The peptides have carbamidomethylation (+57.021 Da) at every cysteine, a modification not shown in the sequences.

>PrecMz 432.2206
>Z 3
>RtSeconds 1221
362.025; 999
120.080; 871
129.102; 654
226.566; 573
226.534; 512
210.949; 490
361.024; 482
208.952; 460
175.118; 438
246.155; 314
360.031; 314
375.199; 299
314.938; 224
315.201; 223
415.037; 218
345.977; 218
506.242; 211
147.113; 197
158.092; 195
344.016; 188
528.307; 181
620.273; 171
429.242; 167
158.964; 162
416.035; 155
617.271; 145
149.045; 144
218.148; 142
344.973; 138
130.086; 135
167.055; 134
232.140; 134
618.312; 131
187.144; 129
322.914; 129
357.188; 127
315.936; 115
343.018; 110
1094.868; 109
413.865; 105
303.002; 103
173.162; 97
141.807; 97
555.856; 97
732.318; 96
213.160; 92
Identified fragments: {"120.080": "imm. F", "129.102": "y1-H2O", "130.086": "y1-NH3", "147.113": "y1", "218.148": "y2", "315.201": "y3", "429.242": "y4", "528.307": "y5", "620.273": "b6"}
What it could be:
#1 KM[Oxidation]GATDFVNPAK, very strong
PTMs: oxidation on M2
Formula: C56H91N15O18S
Monoisotopic mass: 1293.6387 Da
Precursor mass error: +1.0 ppm
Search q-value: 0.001
Neutral mass: 1293.640 Da
Order not fixed by the main ion series: K1-D6

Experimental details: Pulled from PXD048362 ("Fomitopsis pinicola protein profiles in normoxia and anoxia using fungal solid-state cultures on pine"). The sample was taken from Fomitopsis pinicola. For digestion, trypsin was used. The instrument used was Orbitrap Exploris 480.